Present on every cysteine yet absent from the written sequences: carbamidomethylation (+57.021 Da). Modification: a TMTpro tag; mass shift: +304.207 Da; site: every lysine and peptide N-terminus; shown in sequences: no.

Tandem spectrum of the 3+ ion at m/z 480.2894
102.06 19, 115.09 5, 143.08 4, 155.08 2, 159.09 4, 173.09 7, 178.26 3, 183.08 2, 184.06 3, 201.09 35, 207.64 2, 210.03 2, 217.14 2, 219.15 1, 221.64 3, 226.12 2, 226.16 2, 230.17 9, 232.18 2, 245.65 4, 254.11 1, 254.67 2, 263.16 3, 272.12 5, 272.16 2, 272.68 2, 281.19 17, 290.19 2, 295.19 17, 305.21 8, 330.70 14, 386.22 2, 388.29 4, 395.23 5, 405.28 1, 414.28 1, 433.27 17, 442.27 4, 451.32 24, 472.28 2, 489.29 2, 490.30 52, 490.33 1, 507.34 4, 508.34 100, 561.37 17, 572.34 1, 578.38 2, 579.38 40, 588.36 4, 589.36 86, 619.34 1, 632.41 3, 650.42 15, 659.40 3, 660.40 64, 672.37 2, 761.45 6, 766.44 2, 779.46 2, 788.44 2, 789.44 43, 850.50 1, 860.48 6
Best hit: QGVAEAAGK 99%
Modifications: only the fixed ones; Formula: C50[13C]14H109N13[15N]4O19; Monoisotopic mass: 1437.8437 Da; Mass error: +1.9 ppm; Bonds covered: 8 of 8; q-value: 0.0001; Protein match: Alpha-synuclein (Snca, O55042); Residues the ladder does not order: none
Assigned peaks: 102.06 immonium E, 115.09 int AA-CO, 143.08 int AA, 173.09 int AE-CO, 183.08 int AE-H2O, 201.09 int AE, 226.16 y1^2+, 254.11 int AEA-H2O, 254.67 y2^2+, 272.12 int AEA, 290.19 y3^2+, 305.21 whole tag, 405.28 a1, 433.27 b1, 451.32 y1, 490.30 b2, 490.33 y2-H2O, 508.34 y2, 561.37 a3, 572.34 b3-NH3, 579.38 y3, 589.36 b3, 632.41 y4-H2O, 650.42 y4, 660.40 b4, 761.45 y5-H2O, 779.46 y5, 789.44 b5, 850.50 y6, 860.48 b6

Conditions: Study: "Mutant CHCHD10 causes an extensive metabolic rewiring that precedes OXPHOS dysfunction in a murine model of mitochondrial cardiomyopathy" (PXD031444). Source organism: Mus musculus. Sample details: material: heart. Peptides were generated by digestion with trypsin. These are HCD spectra acquired on Orbitrap Fusion Lumos.